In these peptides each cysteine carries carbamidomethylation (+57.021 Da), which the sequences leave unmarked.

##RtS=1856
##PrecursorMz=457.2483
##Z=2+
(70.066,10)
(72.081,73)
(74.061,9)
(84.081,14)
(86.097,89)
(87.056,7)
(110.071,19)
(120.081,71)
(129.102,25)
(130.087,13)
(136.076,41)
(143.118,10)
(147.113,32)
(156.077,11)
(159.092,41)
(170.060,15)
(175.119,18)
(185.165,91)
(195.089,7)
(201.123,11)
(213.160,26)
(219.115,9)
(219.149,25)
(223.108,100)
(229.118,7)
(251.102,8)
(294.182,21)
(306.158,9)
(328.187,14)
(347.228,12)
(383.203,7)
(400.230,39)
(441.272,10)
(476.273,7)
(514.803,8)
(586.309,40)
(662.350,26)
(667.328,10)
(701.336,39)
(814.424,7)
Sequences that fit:
* VLDWPQR [very strong, 99%]
Formula: C42H64N12O11; Monoisotopic mass: 912.4818 Da; Matched intensity: 50%; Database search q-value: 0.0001; Protein: Androgen-dependent TFPI-regulating protein (PSYICH_LOCUS3189, A0A9P0CLR0); Precursor neutral mass: 912.482 Da
Fragment annotation: 185.165 a2, 86.097 imm(L/I), 72.081 imm(V), 159.092 imm(W), 586.309 y4, 400.230 y3, 701.336 y5, 213.160 b2, 175.119 y1, 328.187 b3, 201.123 internal-LD-CO, 70.066 imm(P), 814.424 y6, 383.203 y3-NH3, 229.118 internal-LD

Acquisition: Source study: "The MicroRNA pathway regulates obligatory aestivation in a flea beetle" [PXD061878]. The sample comes from Psylliodes chrysocephalus. Sample conditions: material: whole body, adult females (pool of 4). Digestion of the proteins employed trypsin. Peptides were fragmented with HCD and the spectra were recorded on Q Exactive.